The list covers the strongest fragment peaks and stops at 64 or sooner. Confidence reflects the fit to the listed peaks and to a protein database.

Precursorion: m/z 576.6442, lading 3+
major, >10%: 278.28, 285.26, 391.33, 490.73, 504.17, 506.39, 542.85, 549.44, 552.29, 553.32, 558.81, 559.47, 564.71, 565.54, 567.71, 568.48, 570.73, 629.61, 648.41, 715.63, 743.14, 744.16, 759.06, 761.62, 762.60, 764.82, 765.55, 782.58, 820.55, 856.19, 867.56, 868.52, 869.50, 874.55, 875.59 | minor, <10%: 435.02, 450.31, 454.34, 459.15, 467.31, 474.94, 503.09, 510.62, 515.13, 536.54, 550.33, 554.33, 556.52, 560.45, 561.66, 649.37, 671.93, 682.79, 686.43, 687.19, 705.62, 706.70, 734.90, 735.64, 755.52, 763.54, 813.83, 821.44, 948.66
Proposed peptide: QDLNVPIKDGVVTSDK [0.99]
Theoretical neutral mass: 1726.9101 Da
Cleavages seen: 9 of 15
Observed mass: 1726.911 Da
Order taken from the database: Q1-D2, V5-I7, T13-K16
Fragment ions: 450.31 y4, 454.34 b4-NH3, 474.94 y9++, 549.44 y5, 553.32 b5-NH3, 554.33 b5-NH3 13C, 570.73 parent-H2O+++, 629.61 y12++, 648.41 y6, 649.37 y6 13C, 686.43 y13++, 705.62 y7, 743.14 y14++, 820.55 y8, 821.44 y8 13C, 948.66 y9

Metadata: Species listed for the study: Bathymodiolus thermophilus and Bathymodiolus azoricus. Sample details: material: gill tissue. Digestion enzyme: trypsin. Expect fragment mass errors of up to 0.5 m/z.